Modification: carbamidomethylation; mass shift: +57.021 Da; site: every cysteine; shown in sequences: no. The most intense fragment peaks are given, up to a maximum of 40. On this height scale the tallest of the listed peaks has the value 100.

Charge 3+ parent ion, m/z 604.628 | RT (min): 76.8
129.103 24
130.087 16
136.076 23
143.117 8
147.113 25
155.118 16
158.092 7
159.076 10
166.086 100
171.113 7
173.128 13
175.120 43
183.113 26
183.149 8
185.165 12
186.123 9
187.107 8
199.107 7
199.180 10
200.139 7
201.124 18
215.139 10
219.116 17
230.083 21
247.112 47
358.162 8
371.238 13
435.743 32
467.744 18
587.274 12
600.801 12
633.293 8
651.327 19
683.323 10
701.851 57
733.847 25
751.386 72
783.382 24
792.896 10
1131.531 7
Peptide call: VM[Oxidation]VTTGGTDLRDDIM[Oxidation]R, fairly confident
Modifications: oxidation on M2 and oxidation on M15 | Chemical formula: C72H126N22O28S2 | Bonds covered: 5 of 15 | Source protein: ATP-dependent RNA helicase cgh-1 (cgh-1, Q95YF3) | Position in protein: 142-157 | Protein's organism: Caenorhabditis elegans | Neutral mass: 1810.862 Da | Order not shown by the fragments: V1-M2, T5-D9, L10-M15
Identified fragments:
  175.120 y1
  467.744 y7^2
  683.323 y12^2
  733.847 y13^2
  783.382 y14^2
  247.112 b2
  158.092 y1-17
  371.238 y3-64
  435.743 y7-64^2
  651.327 y12-64^2
  701.851 y13-64^2
  751.386 y14-64^2
  183.113 b2-64
  219.116 a2

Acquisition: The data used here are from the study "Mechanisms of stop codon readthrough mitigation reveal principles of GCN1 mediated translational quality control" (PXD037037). Organisms in this study: Caenorhabditis elegans and Homo sapiens. Digestion was done with trypsin. MS instrument: Q Exactive HF | fragmentation: HCD.